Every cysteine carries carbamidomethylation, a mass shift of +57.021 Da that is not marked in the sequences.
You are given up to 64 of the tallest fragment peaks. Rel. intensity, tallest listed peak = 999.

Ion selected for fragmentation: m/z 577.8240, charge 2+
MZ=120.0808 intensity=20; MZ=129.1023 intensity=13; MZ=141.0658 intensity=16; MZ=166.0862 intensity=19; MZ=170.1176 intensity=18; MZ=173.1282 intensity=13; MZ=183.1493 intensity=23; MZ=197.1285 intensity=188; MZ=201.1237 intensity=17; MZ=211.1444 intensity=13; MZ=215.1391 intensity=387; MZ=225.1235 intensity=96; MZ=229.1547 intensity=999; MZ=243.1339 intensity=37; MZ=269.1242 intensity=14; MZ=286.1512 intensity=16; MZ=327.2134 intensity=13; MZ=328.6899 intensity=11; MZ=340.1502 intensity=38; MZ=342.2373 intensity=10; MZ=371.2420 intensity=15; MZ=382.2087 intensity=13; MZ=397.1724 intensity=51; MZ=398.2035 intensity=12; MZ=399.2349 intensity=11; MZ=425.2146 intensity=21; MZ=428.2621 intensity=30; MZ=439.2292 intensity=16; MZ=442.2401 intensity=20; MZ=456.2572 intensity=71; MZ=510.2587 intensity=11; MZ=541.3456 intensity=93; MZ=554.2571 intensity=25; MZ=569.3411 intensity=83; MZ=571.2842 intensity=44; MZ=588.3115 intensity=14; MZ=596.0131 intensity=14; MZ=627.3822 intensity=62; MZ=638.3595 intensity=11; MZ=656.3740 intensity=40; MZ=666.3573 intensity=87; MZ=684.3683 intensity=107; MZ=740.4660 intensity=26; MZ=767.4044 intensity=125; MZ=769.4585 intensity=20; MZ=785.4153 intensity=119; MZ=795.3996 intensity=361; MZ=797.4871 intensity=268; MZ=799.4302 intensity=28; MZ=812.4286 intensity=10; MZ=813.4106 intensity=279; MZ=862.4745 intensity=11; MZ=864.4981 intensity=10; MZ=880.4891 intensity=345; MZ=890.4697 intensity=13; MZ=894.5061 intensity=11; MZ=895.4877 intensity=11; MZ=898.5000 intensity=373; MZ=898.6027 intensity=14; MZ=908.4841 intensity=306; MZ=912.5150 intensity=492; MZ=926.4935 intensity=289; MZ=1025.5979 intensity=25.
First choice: ELDGLRELPL (almost certain, 99%)
PTMs: none | Formula: C51H87N13O17 | Precursor mass error: -0.7 ppm | Share of listed intensity explained: 78% | Bond coverage: 8 of 9 | Protein match: Ubiquitin carboxyl-terminal hydrolase ubh-4 (ubh-4, Q09444) | Taxon: Caenorhabditis elegans | Neutral mass: 1153.633 Da | Stretches of unproven order: P9-L10
Ion assignments: 211.1444 = y2-H2O | 215.1391 = a2 | 225.1235 = b2-H2O | 229.1547 = y2 | 243.1339 = b2 | 286.1512 = internal-RE | 327.2134 = internal-GLR | 340.1502 = b3-H2O | 342.2373 = y3 | 397.1724 = b4-H2O | 398.2035 = b7-H2O²⁺ | 399.2349 = internal-LRE | 442.2401 = internal-DGLR | 456.2572 = internal-GLRE | 510.2587 = b5-H2O | 627.3822 = y5 | 656.3740 = a6 | 666.3573 = b6-H2O | 684.3683 = b6 | 740.4660 = y6 | 785.4153 = a7 | 795.3996 = b7-H2O | 797.4871 = y7 | 813.4106 = b7 | 894.5061 = y8-H2O | 895.4877 = y8-NH3 | 898.5000 = a8 | 908.4841 = b8-H2O | 912.5150 = y8 | 926.4935 = b8 | 1025.5979 = y9

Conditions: The sample material stems from Caenorhabditis elegans. Recorded for this sample: strain: syp-4::ha(ie29); gfp::cosa-1(meIs8); genotype: HA-tagged SYP-4, GFP-tagged COSA-1; material: meiotic nuclei from germline; time: young adult (48 hours after L1); medium: peptone-enriched nematode growth medium with E. coli OP50; treatment: bait: anti-HA antibody (SYP-4::HA); extract: anti-HA immunoprecipitation, in-gel digestion. The protease used was chymotrypsin.